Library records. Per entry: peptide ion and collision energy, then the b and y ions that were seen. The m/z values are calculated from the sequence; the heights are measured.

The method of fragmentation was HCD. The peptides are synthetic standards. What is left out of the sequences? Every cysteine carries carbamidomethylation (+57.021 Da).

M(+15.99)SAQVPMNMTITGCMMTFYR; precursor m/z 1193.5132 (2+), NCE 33
BEGIN PEAKS
175.119 41 (y1)
235.075 87 (b2)
306.112 71 (b3)
338.182 11 (y2)
434.170 100 (b4)
485.251 11 (y3)
533.239 32 (b5)
586.298 12 (y4)
717.339 10 (y5)
848.379 14 (y6)
1065.431 13 (y8)
END PEAKS

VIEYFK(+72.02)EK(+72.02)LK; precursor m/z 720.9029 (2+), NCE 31
BEGIN PEAKS
147.113 57 (y1)
213.160 100 (b2)
260.197 21 (y2)
342.202 39 (b3)
460.313 32 (y3)
468.774 8 (y6 2+)
505.266 6 (b4)
550.305 7 (y7 2+)
589.356 38 (y4)
671.369 2 (y9 2+)
789.472 49 (y5)
936.540 42 (y6)
1099.603 35 (y7)
1228.646 64 (y8)
1341.730 5 (y9)
END PEAKS

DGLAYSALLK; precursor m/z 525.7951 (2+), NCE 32
BEGIN PEAKS
147.113 54 (y1)
173.056 14 (b2)
260.197 17 (y2)
286.140 49 (b3)
347.710 3 (y6 2+)
357.177 20 (b4)
373.281 9 (y3)
439.771 3 (y8 2+)
444.318 6 (y4)
468.282 1 (y9 2+)
531.350 27 (y5)
694.413 74 (y6)
765.451 100 (y7)
END PEAKS

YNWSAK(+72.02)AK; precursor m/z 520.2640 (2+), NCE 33
BEGIN PEAKS
147.113 9 (y1)
218.150 19 (y2)
278.114 52 (b2)
381.711 3 (y6 2+)
418.266 31 (y3)
464.193 3 (b3)
489.303 52 (y4)
576.335 93 (y5)
762.414 100 (y6)
876.457 33 (y7)
893.415 1 (b7)
END PEAKS

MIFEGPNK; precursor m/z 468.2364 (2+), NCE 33
BEGIN PEAKS
147.113 33 (y1)
245.132 22 (b2)
261.156 36 (y2)
358.208 33 (y3)
415.230 76 (y4)
544.273 19 (y5)
691.341 100 (y6)
804.425 46 (y7)
END PEAKS

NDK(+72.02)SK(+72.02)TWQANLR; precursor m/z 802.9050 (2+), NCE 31
BEGIN PEAKS
175.119 100 (y1)
230.077 12 (b2)
288.203 18 (y2)
394.214 2 (y6 2+)
402.246 15 (y3)
430.193 76 (b3)
473.283 46 (y4)
517.225 14 (b4)
566.767 1 (b8 2+)
601.342 38 (y5)
659.307 4 (b10 2+)
688.370 6 (y10 2+)
717.341 18 (b5)
787.421 58 (y6)
818.389 1 (b6)
888.469 64 (y7)
1004.468 1 (b7)
1088.585 49 (y8)
1132.527 2 (b8)
1175.617 77 (y9)
1203.564 1 (b9)
1375.733 7 (y10)
1430.691 1 (b11)
END PEAKS

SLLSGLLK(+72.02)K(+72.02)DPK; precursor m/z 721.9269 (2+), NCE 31
BEGIN PEAKS
147.113 24 (y1)
201.123 100 (b2)
244.166 16 (y2)
314.207 10 (b3)
359.193 6 (y3)
401.239 10 (b4)
436.758 3 (y6 2+)
559.309 3 (y4)
600.348 1 (b10 2+)
684.429 2 (b7)
759.425 6 (y5)
872.509 4 (y6)
985.593 2 (y7)
1129.646 7 (y9)
1242.730 2 (y10)
1296.741 1 (b11)
END PEAKS

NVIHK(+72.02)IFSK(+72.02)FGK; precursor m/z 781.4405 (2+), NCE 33
BEGIN PEAKS
147.113 30 (y1)
204.134 59 (y2)
214.119 100 (b2)
327.203 18 (b3)
351.203 63 (y3)
393.213 3 (y6 2+)
464.262 29 (b4)
551.319 19 (y4)
618.343 99 (y9 2+)
638.351 40 (y5)
664.378 54 (b5)
674.885 27 (y10 2+)
679.877 6 (b10 2+)
724.419 9 (y11 2+)
777.462 43 (b6)
785.419 59 (y6)
898.503 83 (y7)
924.530 22 (b7)
1011.562 13 (b8)
1098.619 82 (y8)
1211.678 11 (b9)
1235.678 76 (y9)
1348.762 25 (y10)
END PEAKS

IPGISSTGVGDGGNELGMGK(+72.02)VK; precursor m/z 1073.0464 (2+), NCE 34
BEGIN PEAKS
147.113 38 (y1)
211.144 25 (b2)
246.181 15 (y2)
268.166 100 (b3)
381.250 20 (b4)
446.297 21 (y3)
468.282 20 (b5)
503.319 61 (y4)
634.359 26 (y5)
691.381 75 (y6)
804.465 23 (y7)
933.507 21 (y8)
1016.504 45 (y21 2+)
1161.593 65 (y11)
1333.642 97 (y13)
1454.712 15 (b16)
1489.732 31 (y15)
1590.779 15 (y16)
1677.811 19 (y17)
1764.843 28 (y18)
END PEAKS

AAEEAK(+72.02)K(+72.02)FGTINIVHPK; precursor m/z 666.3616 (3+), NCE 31
BEGIN PEAKS
143.081 95 (b2)
147.113 18 (y1)
244.166 100 (y2)
272.124 22 (b3)
354.214 4 (y6 2+)
381.224 45 (y3)
401.167 9 (b4)
410.756 1 (y7 2+)
436.722 3 (b7 2+)
472.204 11 (b5)
480.293 20 (y4)
489.790 4 (y9 2+)
538.767 3 (b9 2+)
593.377 21 (y5)
663.382 16 (y11 2+)
672.320 15 (b6)
707.420 77 (y6)
759.396 5 (b13 2+)
763.440 15 (y12 2+)
798.959 10 (y13 2+)
820.504 21 (y7)
863.480 12 (y14 2+)
872.436 11 (b7)
921.552 8 (y8)
928.002 8 (y15 2+)
963.520 6 (y16 2+)
978.573 49 (y9)
1076.526 2 (b9)
1125.641 36 (y10)
1325.758 16 (y11)
1525.874 3 (y12)
END PEAKS

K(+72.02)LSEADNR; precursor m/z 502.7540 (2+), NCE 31
BEGIN PEAKS
175.119 16 (y1)
238.117 1 (y4 2+)
289.162 27 (y2)
314.207 15 (b2)
401.239 9 (b3)
404.189 2 (y3)
475.226 14 (y4)
604.269 7 (y5)
691.301 100 (y6)
716.346 1 (b6)
804.385 29 (y7)
830.389 1 (b7)
END PEAKS

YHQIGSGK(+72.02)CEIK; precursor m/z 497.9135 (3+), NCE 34
BEGIN PEAKS
147.113 65 (y1)
260.197 51 (y2)
301.130 97 (b2)
389.239 11 (y3)
403.707 8 (y6 2+)
429.188 100 (b3)
475.734 4 (y8 2+)
542.272 24 (b4)
599.294 15 (b5)
686.326 5 (b6)
743.347 15 (b7)
806.408 30 (y6)
943.463 5 (b8)
950.461 22 (y8)
END PEAKS